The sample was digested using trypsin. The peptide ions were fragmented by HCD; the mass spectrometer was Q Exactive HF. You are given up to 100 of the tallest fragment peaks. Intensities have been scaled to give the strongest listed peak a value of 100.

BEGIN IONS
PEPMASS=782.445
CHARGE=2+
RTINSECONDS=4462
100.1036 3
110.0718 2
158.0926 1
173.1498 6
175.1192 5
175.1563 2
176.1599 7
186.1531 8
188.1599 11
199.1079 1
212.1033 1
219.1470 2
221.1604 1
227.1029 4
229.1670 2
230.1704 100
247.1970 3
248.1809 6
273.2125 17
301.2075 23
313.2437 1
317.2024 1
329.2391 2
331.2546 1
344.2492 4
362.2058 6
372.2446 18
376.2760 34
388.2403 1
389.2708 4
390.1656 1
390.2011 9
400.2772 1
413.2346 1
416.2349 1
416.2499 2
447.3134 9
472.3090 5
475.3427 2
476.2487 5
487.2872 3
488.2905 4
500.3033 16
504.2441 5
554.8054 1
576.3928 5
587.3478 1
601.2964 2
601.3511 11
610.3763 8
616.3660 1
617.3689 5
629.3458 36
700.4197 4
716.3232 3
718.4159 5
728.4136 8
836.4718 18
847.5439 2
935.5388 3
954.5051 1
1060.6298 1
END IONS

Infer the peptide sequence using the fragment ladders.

A precursor at m/z 782.445 with charge 2+ means a neutral mass of 1562.875 Da.

Series: y; read from: C-terminus; start: water plus a proton (19.018):
y1 376.2760: +357.2582 = K(+229.16)
y2 447.3134: +71.0374 = A
y3 610.3763: +163.0629 = Y
y5 836.4718: +226.0955 = perhaps E + P (order unknown)
y6 935.5388: +99.0670 = V
From the final y ion to the full peptide (MH+): 628.34 = a gap that this step does not resolve

b series, read from the N-terminus, beginning at a proton (1.007):
b1 301.2075: +300.2002 = A with the terminal +229.16
b2 372.2446: +71.0371 = A
b3 500.3033: +128.0587 = Q
b4 629.3458: +129.0425 = E
b5 728.4136: +99.0678 = V
b7 954.5051: +226.0915 = perhaps E + P (order unknown)
From the last b ion to the whole peptide (MH+ - H2O): 591.37 = a gap that this step does not resolve

Partial sequence: (tmt)-AAQEV[226.0915]YAK(tmt).

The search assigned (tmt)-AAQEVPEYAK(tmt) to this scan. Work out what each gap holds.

- PE: calculated 226.095, observed 226.0915
Total: 1562.871 Da calculated, 1562.875 Da from the precursor.

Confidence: 99%
Marked peaks: 199.1079 int PE-CO | 227.1029 int PE | 230.1704 tag ion | 273.2125 a1 | 301.2075 b1 | 344.2492 a2 | 372.2446 b2 | 376.2760 y1 | 390.1656 int PEY | 447.3134 y2 | 472.3090 a3 | 500.3033 b3 | 601.3511 a4 | 610.3763 y3 | 629.3458 b4 | 700.4197 a5 | 728.4136 b5 | 836.4718 y5 | 935.5388 y6 | 954.5051 b7